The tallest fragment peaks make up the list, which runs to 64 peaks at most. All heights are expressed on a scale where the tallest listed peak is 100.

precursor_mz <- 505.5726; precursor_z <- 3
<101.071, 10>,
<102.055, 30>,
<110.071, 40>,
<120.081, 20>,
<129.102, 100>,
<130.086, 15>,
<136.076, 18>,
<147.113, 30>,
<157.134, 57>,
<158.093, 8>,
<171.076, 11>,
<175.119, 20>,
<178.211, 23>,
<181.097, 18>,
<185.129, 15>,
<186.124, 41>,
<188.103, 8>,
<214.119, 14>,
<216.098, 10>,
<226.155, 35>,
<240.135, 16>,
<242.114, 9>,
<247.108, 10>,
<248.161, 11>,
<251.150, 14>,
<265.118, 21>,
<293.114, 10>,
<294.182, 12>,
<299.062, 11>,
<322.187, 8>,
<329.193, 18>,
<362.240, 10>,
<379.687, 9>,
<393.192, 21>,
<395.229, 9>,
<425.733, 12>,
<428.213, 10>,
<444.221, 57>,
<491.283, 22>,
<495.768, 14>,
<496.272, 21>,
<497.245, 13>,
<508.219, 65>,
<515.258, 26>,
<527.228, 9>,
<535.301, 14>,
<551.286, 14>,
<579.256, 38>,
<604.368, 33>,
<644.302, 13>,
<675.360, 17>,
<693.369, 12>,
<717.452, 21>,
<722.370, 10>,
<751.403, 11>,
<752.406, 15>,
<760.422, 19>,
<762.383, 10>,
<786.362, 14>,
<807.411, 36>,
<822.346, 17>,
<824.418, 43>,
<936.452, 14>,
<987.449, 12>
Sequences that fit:
1) NVIHASANEADAM[+15.9949]R [0.99]
PTMs: oxidation on M13
Monoisotopic mass: 1513.6943 Da
Measured neutral mass: 1513.696 Da
Stretches of unproven order: N1-V2, I3-A5, S6-A7, A12-M13
Annotation: [(102.055, "E immonium"), (110.071, "H immonium"), (158.093, "y1-NH3"), (175.119, "y1"), (186.124, "a2"), (214.119, "b2"), (322.187, "IHA internal"), (329.193, "y3-CH4SO"), (393.192, "y3"), (444.221, "y4-CH4SO"), (508.219, "y4"), (515.258, "y5-CH4SO"), (535.301, "b5"), (579.256, "y5"), (644.302, "y6-CH4SO"), (675.360, "b7-H2O"), (693.369, "b7"), (807.411, "b8"), (822.346, "y7"), (936.452, "b9"), (987.449, "y10-CH4SO")]

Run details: Sample source (organism): Borreliella burgdorferi.